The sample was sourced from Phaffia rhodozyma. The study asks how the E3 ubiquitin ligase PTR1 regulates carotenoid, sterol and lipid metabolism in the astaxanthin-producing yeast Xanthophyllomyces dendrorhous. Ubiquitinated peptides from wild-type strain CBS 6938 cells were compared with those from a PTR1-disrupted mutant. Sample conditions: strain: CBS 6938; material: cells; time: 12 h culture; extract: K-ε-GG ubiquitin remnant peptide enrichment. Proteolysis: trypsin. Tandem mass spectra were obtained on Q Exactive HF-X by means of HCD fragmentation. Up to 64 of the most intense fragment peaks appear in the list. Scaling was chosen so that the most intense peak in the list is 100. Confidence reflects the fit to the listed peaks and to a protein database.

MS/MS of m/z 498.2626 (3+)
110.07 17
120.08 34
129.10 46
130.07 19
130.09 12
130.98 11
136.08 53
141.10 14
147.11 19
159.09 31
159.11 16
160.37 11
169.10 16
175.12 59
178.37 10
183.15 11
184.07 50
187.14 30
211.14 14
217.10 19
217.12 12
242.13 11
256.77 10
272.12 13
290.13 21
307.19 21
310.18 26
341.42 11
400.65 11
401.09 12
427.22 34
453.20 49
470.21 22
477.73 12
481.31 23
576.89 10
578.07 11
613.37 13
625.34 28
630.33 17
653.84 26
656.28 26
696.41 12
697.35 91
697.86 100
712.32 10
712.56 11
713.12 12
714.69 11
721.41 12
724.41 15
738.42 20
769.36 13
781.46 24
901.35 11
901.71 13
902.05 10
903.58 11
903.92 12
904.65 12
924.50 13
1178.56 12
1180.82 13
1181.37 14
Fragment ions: y1 at 147.11 | y2 at 310.18 | y3 at 470.21 | y4 at 656.28 | y5 at 769.36 | y10++ at 653.84 | y11++ at 697.35 | b6 at 625.34 | b7 at 724.41 | y1-H2O at 129.10 | y1-NH3 at 130.09 | b2-H2O at 169.10 | a2 at 159.11 | a7 at 696.41 | Y immonium at 136.08 | W immonium at 159.09 | y11++ M+1 at 697.86
Candidate: VSARPNVLWC[Carbamidomethyl]YK
Reliability: almost certain, 99%
Alternatives: none close
Formula: C68H105N19O17S
Precursor error: +0.2 ppm
Share of listed intensity explained: 41%
Bond coverage: 8 of 11
From protein: RNA cytidine acetyltransferase (NAT10, A0A0F7SQA9)
Precursor neutral mass: 1491.766 Da